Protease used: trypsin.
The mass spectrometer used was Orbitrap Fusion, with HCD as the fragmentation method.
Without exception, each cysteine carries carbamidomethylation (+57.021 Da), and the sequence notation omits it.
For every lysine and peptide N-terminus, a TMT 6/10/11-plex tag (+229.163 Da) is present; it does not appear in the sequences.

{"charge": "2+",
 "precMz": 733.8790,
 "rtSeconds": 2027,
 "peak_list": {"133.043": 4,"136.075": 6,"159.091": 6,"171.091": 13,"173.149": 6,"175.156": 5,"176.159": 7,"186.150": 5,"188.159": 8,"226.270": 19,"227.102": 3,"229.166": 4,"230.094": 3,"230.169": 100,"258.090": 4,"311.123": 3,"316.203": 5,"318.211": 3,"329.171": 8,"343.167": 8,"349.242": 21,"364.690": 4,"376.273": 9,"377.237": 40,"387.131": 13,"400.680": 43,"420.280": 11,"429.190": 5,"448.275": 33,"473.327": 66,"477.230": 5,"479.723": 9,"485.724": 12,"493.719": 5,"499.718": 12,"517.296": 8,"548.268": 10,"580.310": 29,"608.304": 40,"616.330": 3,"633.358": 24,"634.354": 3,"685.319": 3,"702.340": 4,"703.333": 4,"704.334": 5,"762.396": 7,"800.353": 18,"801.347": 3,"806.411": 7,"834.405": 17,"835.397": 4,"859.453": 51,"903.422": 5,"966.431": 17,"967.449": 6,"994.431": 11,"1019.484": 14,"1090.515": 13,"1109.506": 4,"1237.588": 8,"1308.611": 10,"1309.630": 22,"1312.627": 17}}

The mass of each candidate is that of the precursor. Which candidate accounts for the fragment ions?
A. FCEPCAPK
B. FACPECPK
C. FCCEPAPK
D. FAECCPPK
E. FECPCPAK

Answer: B
Number of matched b and y ions: 5 for A, 12 for B, 5 for C, 7 for D and 3 for E.

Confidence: confident
Labelled peaks:
immonium C(cam)	133.043
internal-PE	227.102
internal-CP-CO	230.094
cleaved tag	230.169
internal-CP	258.090
a1	349.242
y1	376.273
b1	377.237
internal-CPE	387.131
a2	420.280
b2	448.275
y2	473.327
a3	580.310
b3	608.304
y3-NH3	616.330
y3	633.358
y4	762.396
b5	834.405
y5	859.453
a6	966.431
b6	994.431
y6	1019.484
y7	1090.515